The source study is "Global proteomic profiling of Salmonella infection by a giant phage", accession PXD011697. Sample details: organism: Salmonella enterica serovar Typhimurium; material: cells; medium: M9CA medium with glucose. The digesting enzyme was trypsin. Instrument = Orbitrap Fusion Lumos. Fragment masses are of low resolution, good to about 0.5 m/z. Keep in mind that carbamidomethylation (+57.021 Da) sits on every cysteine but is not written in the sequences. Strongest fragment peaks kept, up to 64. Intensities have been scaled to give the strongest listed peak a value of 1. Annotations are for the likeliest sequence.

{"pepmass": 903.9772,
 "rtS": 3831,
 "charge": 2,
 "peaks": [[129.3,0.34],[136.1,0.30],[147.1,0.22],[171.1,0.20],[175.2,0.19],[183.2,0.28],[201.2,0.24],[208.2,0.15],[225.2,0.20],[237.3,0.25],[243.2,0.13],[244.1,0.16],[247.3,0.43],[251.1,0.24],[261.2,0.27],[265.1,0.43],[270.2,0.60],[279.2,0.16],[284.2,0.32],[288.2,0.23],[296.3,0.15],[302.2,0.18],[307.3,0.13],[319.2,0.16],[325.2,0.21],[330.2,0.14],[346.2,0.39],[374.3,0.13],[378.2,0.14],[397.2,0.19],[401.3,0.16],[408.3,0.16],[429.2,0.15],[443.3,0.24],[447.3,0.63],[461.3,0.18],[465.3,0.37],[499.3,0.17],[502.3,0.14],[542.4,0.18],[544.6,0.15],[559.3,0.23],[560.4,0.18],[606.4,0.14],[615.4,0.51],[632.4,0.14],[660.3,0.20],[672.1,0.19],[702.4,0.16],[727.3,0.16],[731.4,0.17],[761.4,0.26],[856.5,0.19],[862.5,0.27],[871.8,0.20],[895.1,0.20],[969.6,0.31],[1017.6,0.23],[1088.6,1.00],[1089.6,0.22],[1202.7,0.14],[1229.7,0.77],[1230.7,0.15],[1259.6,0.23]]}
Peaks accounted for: y1 = 147.1, a2 = 237.3, y2-H2O = 243.2, y2-NH3 = 244.1, b2-H2O = 247.3, y2 = 261.2, b2 = 265.1, b3-H2O = 346.2, y3 = 374.3, b4-H2O = 447.3, b4 = 465.3, y11²⁺ = 615.4, y5 = 632.4, y12²⁺ = 672.1, y6 = 731.4, parent-H2O²⁺ = 895.1, y9 = 1017.6, y11 = 1229.7, y11 13C = 1230.7
First choice: YTVTLPDGTKVEELNK
Match probability: 0.50
Other candidates: YTVTIPDGTKVEELNK [0.50]
Observed mass: 1805.940 Da